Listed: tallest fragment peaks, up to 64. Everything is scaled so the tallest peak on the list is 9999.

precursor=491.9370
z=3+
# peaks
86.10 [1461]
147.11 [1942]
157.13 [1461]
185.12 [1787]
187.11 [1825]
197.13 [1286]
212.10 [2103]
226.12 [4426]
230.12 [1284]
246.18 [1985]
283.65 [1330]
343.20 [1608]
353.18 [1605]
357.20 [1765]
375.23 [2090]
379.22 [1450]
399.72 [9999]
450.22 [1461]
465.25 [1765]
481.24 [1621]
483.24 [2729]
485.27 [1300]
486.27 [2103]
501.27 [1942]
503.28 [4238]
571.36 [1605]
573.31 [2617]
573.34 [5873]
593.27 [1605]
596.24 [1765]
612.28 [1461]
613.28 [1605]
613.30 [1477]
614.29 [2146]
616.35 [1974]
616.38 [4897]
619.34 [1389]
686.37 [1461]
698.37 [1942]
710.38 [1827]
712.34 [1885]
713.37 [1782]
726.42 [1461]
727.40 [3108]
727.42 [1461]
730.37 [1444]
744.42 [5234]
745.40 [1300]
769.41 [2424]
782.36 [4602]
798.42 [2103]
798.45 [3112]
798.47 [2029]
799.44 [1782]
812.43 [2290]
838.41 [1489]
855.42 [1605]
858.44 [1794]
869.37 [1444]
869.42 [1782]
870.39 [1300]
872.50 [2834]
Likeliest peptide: LAASASTQQLQEVK [99%]
Modifications: none; Formula: C62H108N18O23; Calculated mass: 1472.7835 Da; Share of listed intensity explained: 31%; Bonds covered: 8 of 13; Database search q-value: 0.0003; Source protein: Kinesin-like protein KIF20A (KIF20A, O95235); Position in protein: 680-693; Neutral mass: 1472.789 Da; Stretches of unproven order: L1-S6
Ions assigned: {"147.11": "y1", "246.18": "y2", "375.23": "y3", "503.28": "y4", "616.38": "y5", "744.42": "y6", "872.50": "y7", "501.27": "b6", "730.37": "b8", "858.44": "b9", "485.27": "y4-H2O", "726.42": "y6-H2O", "727.40": "y6-NH3", "157.13": "a2", "486.27": "precursor-NH3+++", "212.10": "internal AAS-H2O", "230.12": "internal AAS", "86.10": "immonium L/I"}

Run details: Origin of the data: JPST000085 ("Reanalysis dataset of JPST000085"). The sample analysed here came from Homo sapiens. Deep single-shot proteome profiling of a human induced pluripotent stem cell line using a two-meter monolithic silica C18 capillary column without prefractionation. There are no experimental groups; runs appear to be repeated analyses of three samples. Sample conditions: strain: 585A1 induced pluripotent stem cell line; material: cells. Protease used: trypsin. Source instrument: TripleTOF 5600.